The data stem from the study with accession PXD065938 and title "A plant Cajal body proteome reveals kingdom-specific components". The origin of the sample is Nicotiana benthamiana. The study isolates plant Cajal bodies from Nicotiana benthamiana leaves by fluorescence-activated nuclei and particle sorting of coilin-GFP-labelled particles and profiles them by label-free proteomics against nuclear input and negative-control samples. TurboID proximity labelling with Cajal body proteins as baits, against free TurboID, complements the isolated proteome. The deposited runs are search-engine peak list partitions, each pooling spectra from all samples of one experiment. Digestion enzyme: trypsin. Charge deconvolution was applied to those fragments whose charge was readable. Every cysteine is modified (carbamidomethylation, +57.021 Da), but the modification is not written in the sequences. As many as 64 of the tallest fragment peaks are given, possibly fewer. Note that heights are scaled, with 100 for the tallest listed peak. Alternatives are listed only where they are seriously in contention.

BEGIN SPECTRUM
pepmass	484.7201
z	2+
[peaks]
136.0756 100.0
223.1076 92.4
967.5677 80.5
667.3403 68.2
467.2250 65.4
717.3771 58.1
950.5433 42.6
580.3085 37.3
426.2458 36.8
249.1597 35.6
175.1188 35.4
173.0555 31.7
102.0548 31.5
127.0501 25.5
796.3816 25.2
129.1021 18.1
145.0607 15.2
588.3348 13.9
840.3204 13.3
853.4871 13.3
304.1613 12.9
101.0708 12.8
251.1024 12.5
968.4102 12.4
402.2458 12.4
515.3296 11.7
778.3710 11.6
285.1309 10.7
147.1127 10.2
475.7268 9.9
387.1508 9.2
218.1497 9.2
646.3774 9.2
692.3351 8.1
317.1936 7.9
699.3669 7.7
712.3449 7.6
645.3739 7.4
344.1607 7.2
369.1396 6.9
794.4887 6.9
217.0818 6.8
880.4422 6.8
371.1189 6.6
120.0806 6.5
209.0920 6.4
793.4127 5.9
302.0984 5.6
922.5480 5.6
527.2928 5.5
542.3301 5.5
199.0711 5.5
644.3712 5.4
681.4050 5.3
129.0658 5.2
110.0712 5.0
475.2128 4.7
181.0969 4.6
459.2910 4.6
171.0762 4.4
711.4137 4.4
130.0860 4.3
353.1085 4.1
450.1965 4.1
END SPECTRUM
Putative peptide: GDESIYER [0.99]
Mods: none | Formula: C40H61N11O17 | Theoretical neutral mass: 967.4247 Da | Mass error: +1.0 ppm | Bonds covered: 6 of 7 | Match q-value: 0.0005 | Protein: THO complex subunit 2 (LOC107788337, A0A1S3ZMB0) | Residues: 1107-1114
What each peak is:
| m/z | ion |
|---|---|
| 175.1188 | y1 |
| 304.1613 | y2 |
| 467.2250 | y3 |
| 580.3085 | y4 |
| 667.3403 | y5 |
| 796.3816 | y6 |
| 173.0555 | b2 |
| 302.0984 | b3 |
| 450.1965 | y3-NH3 |
| 778.3710 | y6-H2O |
| 371.1189 | b4-H2O |
| 145.0607 | a2 |
| 102.0548 | imm. E |
| 136.0756 | imm. Y |